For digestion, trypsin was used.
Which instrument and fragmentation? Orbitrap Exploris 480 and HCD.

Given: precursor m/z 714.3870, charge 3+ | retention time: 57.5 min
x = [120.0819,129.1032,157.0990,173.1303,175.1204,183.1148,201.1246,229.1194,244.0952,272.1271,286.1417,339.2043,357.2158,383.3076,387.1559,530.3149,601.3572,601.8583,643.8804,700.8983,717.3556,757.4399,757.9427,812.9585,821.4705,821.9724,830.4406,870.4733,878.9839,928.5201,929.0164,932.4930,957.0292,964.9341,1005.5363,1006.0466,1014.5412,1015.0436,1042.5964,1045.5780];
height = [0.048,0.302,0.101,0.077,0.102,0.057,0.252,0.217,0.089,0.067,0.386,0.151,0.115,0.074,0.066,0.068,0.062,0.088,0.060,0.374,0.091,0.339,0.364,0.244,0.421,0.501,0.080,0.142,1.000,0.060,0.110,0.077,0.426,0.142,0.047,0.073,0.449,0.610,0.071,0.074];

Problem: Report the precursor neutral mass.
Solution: Subtract 1.00728 from the m/z and multiply the result by 3: 2140.139 Da.

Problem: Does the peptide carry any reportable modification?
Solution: None to report.

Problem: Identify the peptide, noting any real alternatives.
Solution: {"IDGVDQLNNILVIGMTNRR": "very strong, 99%"}

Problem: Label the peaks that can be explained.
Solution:
- y1 +R, 175.12
- y9(2+), 530.31
- y11(2+) +NI, 643.88
- y12(2+) +N, 700.90
- y13(2+) +L, 757.44
- y14(2+) +Q, 821.47
- y15(2+) +D, 878.98
- y16(2+) +V, 928.52
- y17(2+) +G, 957.03
- y18(2+) +D, 1014.54
- b2 +ID, 229.12
- b3 +G, 286.14
- y6-NH3, 717.36
- y7-NH3, 830.44
- y9-NH3, 1042.60
- y14-NH3(2+), 812.96
- y15-NH3(2+), 870.47
- y18-H2O(2+), 1005.54
- a2, 201.12
- int(GV-CO), 129.10
- int(GV), 157.10
- int(DQ), 244.10
- int(DGV), 272.13
- int(DGVD), 387.16
- y13(2+) iso1, 757.94
- y14(2+) iso1, 821.97
- y16(2+) iso1, 929.02
- y18-H2O(2+) iso1, 1006.05
- y18(2+) iso1, 1015.04

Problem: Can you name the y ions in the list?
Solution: y1, y9, y11, y12, y13, y14, y15, y16, y17 and y18.

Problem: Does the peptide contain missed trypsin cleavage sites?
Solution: 1 left uncut: after R18.

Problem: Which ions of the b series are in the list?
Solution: b2 and b3.